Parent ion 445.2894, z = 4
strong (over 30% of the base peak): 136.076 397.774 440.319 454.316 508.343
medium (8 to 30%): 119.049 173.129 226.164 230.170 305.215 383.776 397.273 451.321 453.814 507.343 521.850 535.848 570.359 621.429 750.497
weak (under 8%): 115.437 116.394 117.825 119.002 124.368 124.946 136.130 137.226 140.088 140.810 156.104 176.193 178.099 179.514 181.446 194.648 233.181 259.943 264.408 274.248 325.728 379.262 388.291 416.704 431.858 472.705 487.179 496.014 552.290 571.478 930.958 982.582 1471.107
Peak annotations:
m/z 451.321: y1 +K(tmtpro)
m/z 226.164: y1^2
m/z 508.343: y2 +G
m/z 621.429: y3 +L
m/z 397.774: b2^2 +(tmtpro)-GK(tmtpro)
m/z 454.316: b3^2 +L
m/z 535.848: b4^2 +Y
m/z 570.359: b5-18^2
m/z 136.076: Y immonium
m/z 305.215: cleaved tag
Likeliest peptide: (tmtpro)-GK(tmtpro)LYSLGK(tmtpro)
Confidence in the match: 0.99
Chemical formula: C64[13C]21H143N13[15N]6O20 | Backbone bonds with an ion: 6 of 7 | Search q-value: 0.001 | Protein: 2',3'-cyclic-nucleotide 3'-phosphodiesterase (Cnp, P16330) | Protein's organism: Mus musculus | Measured neutral mass: 1777.128 Da | Order not shown by the fragments: G1-K2

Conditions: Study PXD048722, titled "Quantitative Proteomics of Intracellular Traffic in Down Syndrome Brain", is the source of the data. Sample: Mus musculus. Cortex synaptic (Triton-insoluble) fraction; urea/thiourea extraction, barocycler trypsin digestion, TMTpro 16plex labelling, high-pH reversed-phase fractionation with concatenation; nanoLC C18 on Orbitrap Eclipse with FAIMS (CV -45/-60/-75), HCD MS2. The sample: strain: Ts65Dn x B6C3F1 offspring; material: cerebral cortex synaptic fraction; extract: Triton-insoluble synaptic fraction. Enzyme: trypsin.